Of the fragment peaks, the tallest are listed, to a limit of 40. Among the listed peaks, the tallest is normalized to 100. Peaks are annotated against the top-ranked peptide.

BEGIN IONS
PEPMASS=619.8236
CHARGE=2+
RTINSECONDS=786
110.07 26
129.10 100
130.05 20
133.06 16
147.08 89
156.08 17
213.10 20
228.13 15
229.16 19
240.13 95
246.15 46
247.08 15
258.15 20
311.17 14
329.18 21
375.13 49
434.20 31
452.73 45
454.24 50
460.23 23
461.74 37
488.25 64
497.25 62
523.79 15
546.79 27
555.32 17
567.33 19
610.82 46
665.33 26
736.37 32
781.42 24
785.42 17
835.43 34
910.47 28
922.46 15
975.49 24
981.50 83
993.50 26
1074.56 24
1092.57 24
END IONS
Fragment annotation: 240.13: b2-H2O | 147.08: y1 | 981.50: y9 | 488.25: b9-H2O++ | 497.25: b9++ | 454.24: y4 | 610.82: parent-H2O++ | 246.15: y2 | 452.73: b8-H2O++ | 461.74: b8++ | 910.47: y8 | 546.79: b10++ | 993.50: b9 | 110.07: imm. H | 781.42: y7 | 1092.57: b10 | 1074.56: b10-H2O | 975.49: b9-H2O | 329.18: b3 | 130.05: y1-NH3 | 258.15: b2 | 567.33: y5 | 228.13: y2-H2O | 922.46: b8 | 311.17: b3-H2O
Possible peptides: {"EKAEDVIHAVQ": "confident"}
Mods: none
Precursor error: +1.9 ppm
Explained intensity: 69%
From protein: Protein-arginine kinase (mcsB, A0A1M4ZV71)
Specificity: one end was not made by the enzyme
Order not fixed by the main ion series: E1-K2, D5-V6

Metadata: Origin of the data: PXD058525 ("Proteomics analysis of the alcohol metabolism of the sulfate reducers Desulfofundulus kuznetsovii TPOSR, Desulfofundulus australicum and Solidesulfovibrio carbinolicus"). The peptides come from proteins digested with trypsin. Measured on Orbitrap Exploris 480 (HCD).